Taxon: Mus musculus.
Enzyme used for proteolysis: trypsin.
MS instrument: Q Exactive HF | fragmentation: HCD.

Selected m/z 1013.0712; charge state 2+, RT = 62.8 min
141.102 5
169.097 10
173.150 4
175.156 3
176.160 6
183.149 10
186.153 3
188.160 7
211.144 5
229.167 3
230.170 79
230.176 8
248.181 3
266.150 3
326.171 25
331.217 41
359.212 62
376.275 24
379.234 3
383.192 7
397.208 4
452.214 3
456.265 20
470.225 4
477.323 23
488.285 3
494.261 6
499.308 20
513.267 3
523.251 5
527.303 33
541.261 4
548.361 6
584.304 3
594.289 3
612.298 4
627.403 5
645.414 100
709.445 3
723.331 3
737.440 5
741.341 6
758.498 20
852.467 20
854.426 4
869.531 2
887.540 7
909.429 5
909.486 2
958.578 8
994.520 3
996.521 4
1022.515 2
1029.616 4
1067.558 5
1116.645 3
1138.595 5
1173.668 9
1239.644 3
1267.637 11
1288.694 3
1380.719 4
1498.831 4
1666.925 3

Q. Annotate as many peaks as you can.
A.
- y1, 376.275
- y2, 477.323
- y3, 548.361
- y4, 645.414
- y5, 758.498
- y6, 887.540
- y7, 958.578
- y8, 1029.616
- y9, 1116.645
- y10, 1173.668
- y11, 1288.694
- y13, 1498.831
- y15, 1666.925
- b1, 359.212
- b2, 456.265
- b3, 527.303
- b5, 737.440
- b6, 852.467
- b7, 909.486
- b8, 996.521
- b9, 1067.558
- b10, 1138.595
- b11, 1267.637
- b12, 1380.719
- y4-H2O, 627.403
- y6-H2O, 869.531
- a1, 331.217
- a3, 499.308
- a5, 709.445
- a11, 1239.644
- int. PA-CO, 141.102
- int. PA, 169.097
- int. PL-CO, 183.149
- int. PL, 211.144
- int. PAP, 266.150
- int. PLN[Deamidated], 326.171
- int. PAPL, 379.234
- int. PLN[Deamidated]G, 383.192
- int. APLN[Deamidated], 397.208
- int. PLN[Deamidated]GS, 470.225
- int. PAPLN[Deamidated], 494.261
- int. PLN[Deamidated]GSA, 541.261
- intact tag, 230.170

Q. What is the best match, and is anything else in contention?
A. [TMT6plex]-EPAPLN[Deamidated]GSAAELPATK[TMT6plex]
Match confidence: 99%

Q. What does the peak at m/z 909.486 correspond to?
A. m/z 909.486 is b7: the first 7 residues (EPAPLNG), charge 1+.

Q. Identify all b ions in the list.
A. b1, b2, b3, b5, b6, b7, b8, b9, b10, b11 and b12.